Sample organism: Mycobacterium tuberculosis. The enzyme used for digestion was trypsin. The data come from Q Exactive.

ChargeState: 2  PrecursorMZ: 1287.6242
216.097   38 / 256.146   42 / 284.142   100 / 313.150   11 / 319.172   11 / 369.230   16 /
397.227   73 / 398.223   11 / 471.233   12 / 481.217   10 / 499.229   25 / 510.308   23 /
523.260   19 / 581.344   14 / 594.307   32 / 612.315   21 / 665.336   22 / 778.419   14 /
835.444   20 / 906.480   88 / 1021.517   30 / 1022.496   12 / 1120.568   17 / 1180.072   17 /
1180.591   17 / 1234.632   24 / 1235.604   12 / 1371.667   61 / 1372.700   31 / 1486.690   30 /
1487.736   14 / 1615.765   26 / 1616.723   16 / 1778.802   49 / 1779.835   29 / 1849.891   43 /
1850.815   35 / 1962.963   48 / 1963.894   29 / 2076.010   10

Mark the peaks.
906.48 [y10]; 1371.67 [y14]; 1778.80 [y17]; 216.10 [b2]; 594.31 [y6]; 1486.69 [y15]; 1021.52 [y11]; 1963.89 [b18-NH3]; 1615.77 [y16]; 499.23 [b4]; 1234.63 [y13]; 510.31 [internal PWIL]; 665.34 [y7]; 612.32 [b5]; 835.44 [y9]; 523.26 [y5]; 1180.07 [y22++]; 1120.57 [y12]; 778.42 [y8]; 581.34 [internal PWILA]; 471.23 [a4]; 1235.60 [y23-NH3++]; 319.17 [y3]; 313.15 [b3]; 2076.01 [y20]; 481.22 [b4-H2O]

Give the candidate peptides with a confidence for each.
1) SQPWILAYEDHNVDAGLAAGFSGR | 99%

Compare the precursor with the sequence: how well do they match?
Taking 1287.6222 as the calculated m/z, the error equals +1.5 ppm.

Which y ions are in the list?
y3, y5, y6, y7, y8, y9, y10, y11, y12, y13, y14, y15, y16, y17, y20 and y22.